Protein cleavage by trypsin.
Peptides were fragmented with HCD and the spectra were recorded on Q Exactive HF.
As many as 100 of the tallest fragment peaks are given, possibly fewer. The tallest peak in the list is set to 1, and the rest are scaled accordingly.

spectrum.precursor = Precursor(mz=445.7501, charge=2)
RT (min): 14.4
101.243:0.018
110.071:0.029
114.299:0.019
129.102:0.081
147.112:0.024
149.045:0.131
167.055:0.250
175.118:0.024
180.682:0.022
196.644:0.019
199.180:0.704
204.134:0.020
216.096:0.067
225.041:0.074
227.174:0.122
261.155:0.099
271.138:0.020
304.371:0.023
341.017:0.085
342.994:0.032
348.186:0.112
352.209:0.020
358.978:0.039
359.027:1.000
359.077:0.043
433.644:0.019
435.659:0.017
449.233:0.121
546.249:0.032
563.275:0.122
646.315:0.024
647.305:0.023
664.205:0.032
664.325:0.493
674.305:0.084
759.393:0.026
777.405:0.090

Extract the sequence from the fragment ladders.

The 2+ precursor at m/z 445.7501 corresponds to a neutral mass of 889.486 Da.

Take water plus a proton (19.018) as the start and read the y series from the C-terminus:
y1 147.112: +128.094 = K
y2 204.134: +57.022 = G
y3 261.155: +57.021 = G
y4 348.186: +87.031 = S
y5 449.233: +101.047 = T
y6 563.275: +114.042 = N
y7 664.325: +101.050 = T
y8 777.405: +113.080 = L/I
Gap between the last y ion and the whole peptide (MH+): 113.09 = L/I

Matched to LLTNTSGGK, 889.487 Da calc. Telling L from I takes more than these masses.

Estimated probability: 0.99
Ions assigned:
a2: 199.180
y7: 664.325
b2: 227.174
y6: 563.275
y5: 449.233
y4: 348.186
y3: 261.155
y8: 777.405
y1-H2O: 129.102
TN internal: 216.096
y6-NH3: 546.249
y8-H2O: 759.393
y1: 147.112
y7-H2O: 646.315
y7-NH3: 647.305
y2: 204.134